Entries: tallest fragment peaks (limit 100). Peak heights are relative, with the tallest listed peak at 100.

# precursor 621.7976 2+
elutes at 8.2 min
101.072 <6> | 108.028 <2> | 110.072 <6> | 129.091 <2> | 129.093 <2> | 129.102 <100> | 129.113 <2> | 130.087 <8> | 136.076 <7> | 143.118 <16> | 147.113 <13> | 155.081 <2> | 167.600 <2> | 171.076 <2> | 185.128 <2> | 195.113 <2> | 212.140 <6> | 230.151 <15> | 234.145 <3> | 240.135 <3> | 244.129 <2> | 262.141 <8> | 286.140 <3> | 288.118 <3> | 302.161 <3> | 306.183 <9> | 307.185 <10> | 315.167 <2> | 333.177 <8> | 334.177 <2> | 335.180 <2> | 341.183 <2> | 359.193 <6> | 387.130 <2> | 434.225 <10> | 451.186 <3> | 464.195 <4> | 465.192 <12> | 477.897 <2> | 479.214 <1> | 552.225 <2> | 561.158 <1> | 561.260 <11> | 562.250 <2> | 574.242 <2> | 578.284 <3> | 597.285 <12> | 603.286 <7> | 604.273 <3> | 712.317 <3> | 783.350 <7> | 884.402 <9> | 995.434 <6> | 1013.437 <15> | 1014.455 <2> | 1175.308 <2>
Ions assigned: 129.10 (y1-H2O) | 130.09 (y1-NH3) | 136.08 (Y immonium) | 147.11 (y1) | 212.14 (b2-H2O) | 230.15 (b2) | 244.13 (y2-H2O) | 262.14 (y2) | 288.12 (internal TAD) | 315.17 (y3-H2O) | 333.18 (y3) | 341.18 (b3-H2O) | 359.19 (b3) | 434.23 (y4) | 451.19 (internal TADY) | 597.29 (y5) | 712.32 (y6) | 783.35 (y7) | 884.40 (y8) | 995.43 (y9-H2O) | 1013.44 (y9)
What it could be:
  TKETADYTADK (99%)
Modified residues: none | Monoisotopic mass: 1241.5776 Da | Precursor error: +2.5 ppm | Matched intensity: 65% | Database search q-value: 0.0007 | Precursor neutral mass: 1241.581 Da | Order not fixed by the main ion series: T1-K2

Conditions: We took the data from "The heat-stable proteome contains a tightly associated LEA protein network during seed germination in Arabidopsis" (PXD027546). Species of origin: Arabidopsis thaliana. The sample: strain: Col-0; genotype: wild type; extract: heat-stable protein fraction. Digestion protease: trypsin. Instrument: Q Exactive HF; fragmentation: HCD.